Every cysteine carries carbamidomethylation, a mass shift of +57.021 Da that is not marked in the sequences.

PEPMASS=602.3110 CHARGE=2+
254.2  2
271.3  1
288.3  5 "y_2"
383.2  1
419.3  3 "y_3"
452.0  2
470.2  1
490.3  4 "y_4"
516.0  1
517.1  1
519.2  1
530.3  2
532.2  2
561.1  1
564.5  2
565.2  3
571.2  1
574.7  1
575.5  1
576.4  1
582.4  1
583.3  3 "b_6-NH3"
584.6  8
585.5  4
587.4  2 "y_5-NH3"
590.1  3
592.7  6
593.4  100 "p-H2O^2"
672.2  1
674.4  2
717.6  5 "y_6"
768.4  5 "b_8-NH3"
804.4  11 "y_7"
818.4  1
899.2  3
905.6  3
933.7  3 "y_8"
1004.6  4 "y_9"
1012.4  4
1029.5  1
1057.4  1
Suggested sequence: QAAESLNAMIR (confident, 99%)
Calculated mass: 1202.6078 Da | Mass error: -0.3 ppm | Share of listed intensity explained: 69% | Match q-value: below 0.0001

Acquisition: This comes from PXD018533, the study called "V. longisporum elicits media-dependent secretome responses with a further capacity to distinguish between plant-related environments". The sample derives from Verticillium longisporum. Recorded for this sample: strain: Vl43; material: culture supernatant (exoproteome); medium: simulated xylem medium; time: 4 days in test medium after 4 days pre-culture. Proteolysis was carried out with trypsin. The peptide ions were fragmented by CID; the mass spectrometer was LTQ Orbitrap Velos. Fragment masses are of low resolution, good to about 0.5 m/z.